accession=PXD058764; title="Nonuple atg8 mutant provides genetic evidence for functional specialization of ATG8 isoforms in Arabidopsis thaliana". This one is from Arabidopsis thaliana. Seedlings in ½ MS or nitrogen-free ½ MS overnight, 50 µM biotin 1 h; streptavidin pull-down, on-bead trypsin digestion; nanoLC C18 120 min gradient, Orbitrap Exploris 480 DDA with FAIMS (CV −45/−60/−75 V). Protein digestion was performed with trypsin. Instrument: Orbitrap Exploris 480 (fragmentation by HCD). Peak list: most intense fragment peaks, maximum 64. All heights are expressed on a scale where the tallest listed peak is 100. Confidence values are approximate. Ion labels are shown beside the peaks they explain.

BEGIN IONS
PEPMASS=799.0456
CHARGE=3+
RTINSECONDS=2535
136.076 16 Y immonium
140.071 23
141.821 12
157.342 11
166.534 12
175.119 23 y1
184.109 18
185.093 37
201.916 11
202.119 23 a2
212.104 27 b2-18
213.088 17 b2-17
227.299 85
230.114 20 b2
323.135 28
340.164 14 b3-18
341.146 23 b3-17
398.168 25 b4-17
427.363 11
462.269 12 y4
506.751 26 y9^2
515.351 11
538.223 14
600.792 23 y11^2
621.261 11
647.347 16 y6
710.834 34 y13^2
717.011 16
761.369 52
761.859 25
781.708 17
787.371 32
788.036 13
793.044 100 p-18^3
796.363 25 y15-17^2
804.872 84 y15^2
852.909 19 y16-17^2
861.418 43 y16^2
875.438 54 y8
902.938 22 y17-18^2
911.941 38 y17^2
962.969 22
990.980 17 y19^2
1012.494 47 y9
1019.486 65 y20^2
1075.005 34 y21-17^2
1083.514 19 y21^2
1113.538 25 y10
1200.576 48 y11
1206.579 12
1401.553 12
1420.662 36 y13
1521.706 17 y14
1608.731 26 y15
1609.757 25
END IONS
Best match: QTQGGTTLSTGYSTHNNANSSLR
ID confidence: firm
Modified residues: none; Theoretical neutral mass: 2394.1160 Da; Explained intensity: 67%; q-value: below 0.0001; Observed mass: 2394.115 Da; Residues whose order the peaks leave open: Q1-T2, G5-T6, G11-Y12, A18-N19, S20-L22